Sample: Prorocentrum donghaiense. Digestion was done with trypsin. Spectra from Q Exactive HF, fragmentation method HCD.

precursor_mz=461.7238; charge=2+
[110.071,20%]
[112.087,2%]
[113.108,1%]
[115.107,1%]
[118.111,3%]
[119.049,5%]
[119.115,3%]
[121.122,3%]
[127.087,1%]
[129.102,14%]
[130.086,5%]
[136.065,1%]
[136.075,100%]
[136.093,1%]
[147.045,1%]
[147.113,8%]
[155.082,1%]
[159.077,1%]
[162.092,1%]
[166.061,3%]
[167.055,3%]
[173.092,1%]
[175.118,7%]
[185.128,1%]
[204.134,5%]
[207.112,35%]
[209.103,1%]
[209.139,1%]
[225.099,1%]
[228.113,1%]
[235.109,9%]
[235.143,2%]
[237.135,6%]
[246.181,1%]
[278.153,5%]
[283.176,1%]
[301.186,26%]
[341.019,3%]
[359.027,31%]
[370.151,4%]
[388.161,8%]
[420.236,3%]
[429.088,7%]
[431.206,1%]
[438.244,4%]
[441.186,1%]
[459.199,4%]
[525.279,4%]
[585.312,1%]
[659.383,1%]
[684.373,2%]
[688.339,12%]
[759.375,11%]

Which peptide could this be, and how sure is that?
YAYSHPGK
Conf.: 99%

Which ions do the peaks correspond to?
| m/z | ion |
|---|---|
| 147.113 | y1 |
| 204.134 | y2 |
| 301.186 | y3 |
| 438.244 | y4 |
| 525.279 | y5 |
| 688.339 | y6 |
| 759.375 | y7 |
| 235.109 | b2 |
| 129.102 | y1-H2O |
| 130.086 | y1-NH3 |
| 283.176 | y3-H2O |
| 420.236 | y4-H2O |
| 207.112 | a2 |
| 127.087 | internal-PG-CO |
| 155.082 | internal-PG |
| 225.099 | internal-SH |
| 370.151 | internal-YSH-H2O |
| 388.161 | internal-YSH |
| 459.199 | internal-AYSH |
| 110.071 | immonium H |
| 136.075 | immonium Y |

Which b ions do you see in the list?
b2.

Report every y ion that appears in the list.
y1, y2, y3, y4, y5, y6 and y7.